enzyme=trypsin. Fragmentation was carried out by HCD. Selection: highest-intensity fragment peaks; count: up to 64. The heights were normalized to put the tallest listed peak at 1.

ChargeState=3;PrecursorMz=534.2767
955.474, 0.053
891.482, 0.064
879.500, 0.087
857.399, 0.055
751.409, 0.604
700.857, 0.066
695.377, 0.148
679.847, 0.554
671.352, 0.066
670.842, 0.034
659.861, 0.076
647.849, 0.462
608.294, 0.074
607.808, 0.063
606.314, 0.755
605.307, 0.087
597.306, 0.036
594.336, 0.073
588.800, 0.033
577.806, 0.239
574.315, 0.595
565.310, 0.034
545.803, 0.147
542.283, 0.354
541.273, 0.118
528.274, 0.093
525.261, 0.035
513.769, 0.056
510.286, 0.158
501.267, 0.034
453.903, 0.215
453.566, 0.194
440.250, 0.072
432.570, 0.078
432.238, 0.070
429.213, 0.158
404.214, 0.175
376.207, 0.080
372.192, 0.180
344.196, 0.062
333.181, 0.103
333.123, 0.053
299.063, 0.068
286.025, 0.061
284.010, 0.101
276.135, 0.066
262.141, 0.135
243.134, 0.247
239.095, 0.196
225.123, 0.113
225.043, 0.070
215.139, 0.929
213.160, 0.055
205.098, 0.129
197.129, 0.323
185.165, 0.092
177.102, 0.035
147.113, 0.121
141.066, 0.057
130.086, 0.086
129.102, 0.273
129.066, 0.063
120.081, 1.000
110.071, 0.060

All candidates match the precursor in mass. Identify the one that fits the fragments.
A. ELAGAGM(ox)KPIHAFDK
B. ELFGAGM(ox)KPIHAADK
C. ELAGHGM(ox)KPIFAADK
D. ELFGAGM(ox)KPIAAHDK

Answer: B
Matched fragment ions of the b and y series: 4 for A, 15 for B, 6 for C and 13 for D.

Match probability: 0.99
Interpreted peaks:
120.081  Imm-F
215.139  a2
606.314  y12^2
751.409  y7
574.315  y12-CH4SO^2
679.847  y13^2
647.849  y13-CH4SO^2
542.283  y10^2
129.102  y1-H2O
243.134  b2
577.806  y11^2
453.903  y13^3 M+1
453.566  y13^3
372.192  b3-H2O
404.214  y4
510.286  y10-CH4SO^2
429.213  b4-H2O
545.803  y11-CH4SO^2
262.141  y2
205.098  internal-FG
147.113  y1
541.273  y5
225.123  b2-H2O
333.181  y3
528.274  parent-H2O^3
605.307  internal-PIHAAD
879.500  y8
130.086  y1-NH3
376.207  y7^2
440.250  y8^2
276.135  internal-M(ox)K
129.066  internal-GA
110.071  Imm-H
513.769  y9^2
333.123  internal-GAGM(ox)
597.306  y12-H2O^2
177.102  internal-FG-CO
670.842  y13-H2O^2